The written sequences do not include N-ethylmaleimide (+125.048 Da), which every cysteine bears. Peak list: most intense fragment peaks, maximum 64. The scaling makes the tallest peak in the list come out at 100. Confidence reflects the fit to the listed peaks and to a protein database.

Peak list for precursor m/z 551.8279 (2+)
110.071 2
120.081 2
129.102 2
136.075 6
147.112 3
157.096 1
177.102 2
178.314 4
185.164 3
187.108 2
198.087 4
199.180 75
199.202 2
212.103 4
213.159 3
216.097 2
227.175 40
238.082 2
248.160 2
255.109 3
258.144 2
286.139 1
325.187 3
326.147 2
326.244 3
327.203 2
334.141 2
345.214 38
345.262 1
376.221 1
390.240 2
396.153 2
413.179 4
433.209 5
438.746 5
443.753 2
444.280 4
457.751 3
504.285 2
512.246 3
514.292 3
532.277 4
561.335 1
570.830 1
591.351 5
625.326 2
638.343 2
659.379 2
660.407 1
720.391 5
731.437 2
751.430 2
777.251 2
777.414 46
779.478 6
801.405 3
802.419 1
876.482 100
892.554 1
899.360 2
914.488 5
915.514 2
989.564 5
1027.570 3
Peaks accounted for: 147.11 (y1), 248.16 (y2), 345.21 (y3), 444.28 (y4), 591.35 (y5), 720.39 (y6), 777.41 (y7), 876.48 (y8), 438.75 (y8^2), 989.56 (y9), 227.18 (b2), 326.24 (b3), 659.38 (b6), 129.10 (y1-H2O), 327.20 (y3-H2O), 199.18 (a2), 157.10 (VG internal), 185.16 (IV-CO internal), 213.16 (IV internal), 286.14 (VGE internal), 334.14 (GEF internal), 433.21 (VGEF internal), 120.08 (imm. F)
Ranked matches:
* LIVGEFVPTK - very strong, 99%
Modifications: none | Elemental formula: C53H87N11O14 | Theoretical neutral mass: 1101.6434 Da | Intensity explained: 77% | Bonds covered: 9 of 9 | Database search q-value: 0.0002 | Species: Rhodotorula toruloides | Observed mass: 1101.641 Da | Order not fixed by the main ion series: none

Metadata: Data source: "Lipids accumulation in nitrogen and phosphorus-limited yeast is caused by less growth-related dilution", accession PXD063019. The study's record names Yarrowia lipolytica and Rhodotorula toruloides. Sample conditions: strain: IFO0880; material: cells; method: label-free data-dependent acquisition, Orbitrap Fusion Lumos. Cleavage enzyme: trypsin. Fragmentation | HCD.